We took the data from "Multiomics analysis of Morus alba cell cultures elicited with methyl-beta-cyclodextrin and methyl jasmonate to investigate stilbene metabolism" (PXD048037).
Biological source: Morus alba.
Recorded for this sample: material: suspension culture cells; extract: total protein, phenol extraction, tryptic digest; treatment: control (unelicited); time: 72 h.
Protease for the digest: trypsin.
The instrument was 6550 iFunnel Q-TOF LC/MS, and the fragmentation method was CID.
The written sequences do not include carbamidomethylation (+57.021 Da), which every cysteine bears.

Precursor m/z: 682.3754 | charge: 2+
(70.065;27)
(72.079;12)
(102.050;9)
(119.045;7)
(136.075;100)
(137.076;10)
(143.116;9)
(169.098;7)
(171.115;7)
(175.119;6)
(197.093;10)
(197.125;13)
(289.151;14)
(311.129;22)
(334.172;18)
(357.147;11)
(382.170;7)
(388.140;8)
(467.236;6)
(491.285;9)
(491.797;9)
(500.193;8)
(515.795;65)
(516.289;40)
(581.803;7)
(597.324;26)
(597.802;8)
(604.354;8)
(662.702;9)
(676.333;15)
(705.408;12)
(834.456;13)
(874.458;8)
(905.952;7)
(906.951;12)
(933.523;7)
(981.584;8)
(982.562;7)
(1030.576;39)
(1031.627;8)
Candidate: GLYPVETISTVGK (almost certain, 99%)
Mods: none; Matched intensity: 56%; Bond coverage: 6 of 12; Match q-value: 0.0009; From protein: Pyruvate kinase (L484_016818, W9S4J3); Residues: 353-365; Measured neutral mass: 1362.736 Da; Order not shown by the fragments: G1-L2, T7-I8, S9-K13
Assignments:
(70.065;27) (imm(P))
(72.079;12) (imm(V))
(102.050;9) (none)
(119.045;7) (none)
(136.075;100) (imm(Y))
(137.076;10) (imm(Y) iso1)
(143.116;9) (a2)
(169.098;7) (none)
(171.115;7) (b2)
(175.119;6) (none)
(197.093;10) (none)
(197.125;13) (none)
(289.151;14) (none)
(311.129;22) (none)
(334.172;18) (b3)
(357.147;11) (none)
(382.170;7) (none)
(388.140;8) (none)
(467.236;6) (none)
(491.285;9) (y5)
(491.797;9) (none)
(500.193;8) (none)
(515.795;65) (y10^2)
(516.289;40) (none)
(581.803;7) (none)
(597.324;26) (y11^2)
(597.802;8) (none)
(604.354;8) (none)
(662.702;9) (none)
(676.333;15) (none)
(705.408;12) (y7)
(834.456;13) (y8)
(874.458;8) (none)
(905.952;7) (none)
(906.951;12) (none)
(933.523;7) (y9)
(981.584;8) (none)
(982.562;7) (none)
(1030.576;39) (y10)
(1031.627;8) (none)